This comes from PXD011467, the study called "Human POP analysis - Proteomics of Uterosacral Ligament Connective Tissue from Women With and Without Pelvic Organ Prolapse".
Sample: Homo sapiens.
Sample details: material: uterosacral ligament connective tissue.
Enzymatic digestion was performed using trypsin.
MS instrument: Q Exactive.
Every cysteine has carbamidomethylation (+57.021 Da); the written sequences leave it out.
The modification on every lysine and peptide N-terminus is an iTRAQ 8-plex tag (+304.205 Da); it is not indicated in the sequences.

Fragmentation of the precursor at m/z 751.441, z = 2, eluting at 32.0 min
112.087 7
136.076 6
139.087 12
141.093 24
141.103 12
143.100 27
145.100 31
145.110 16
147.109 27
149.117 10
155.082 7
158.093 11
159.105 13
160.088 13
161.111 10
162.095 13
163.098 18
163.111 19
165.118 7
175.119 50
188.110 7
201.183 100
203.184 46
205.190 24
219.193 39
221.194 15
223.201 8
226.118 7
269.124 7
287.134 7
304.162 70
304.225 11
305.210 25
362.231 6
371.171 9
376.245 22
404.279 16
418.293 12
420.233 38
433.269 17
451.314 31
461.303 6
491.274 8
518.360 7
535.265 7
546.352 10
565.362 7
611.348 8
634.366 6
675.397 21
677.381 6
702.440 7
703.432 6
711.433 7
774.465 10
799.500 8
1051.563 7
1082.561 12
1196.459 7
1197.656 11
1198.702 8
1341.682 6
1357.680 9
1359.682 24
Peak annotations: 136.076 Imm-Y | 305.210 tag ion | 376.245 b1 | 433.269 b2 | 451.314 y1 | 518.360 a3 | 546.352 b3 | 565.362 y2 | 675.397 b4 | 774.465 b5 | 1051.563 b7
Proposed sequence: AGLQ[+0.9840]VYNK 90%
PTMs: deamidation on Q4
Explained intensity: 15%
Bonds covered: 7 of 7
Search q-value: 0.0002
Source protein: CD59 glycoprotein (CD59, P13987)
Position in protein: 56-63
Taxon: Homo sapiens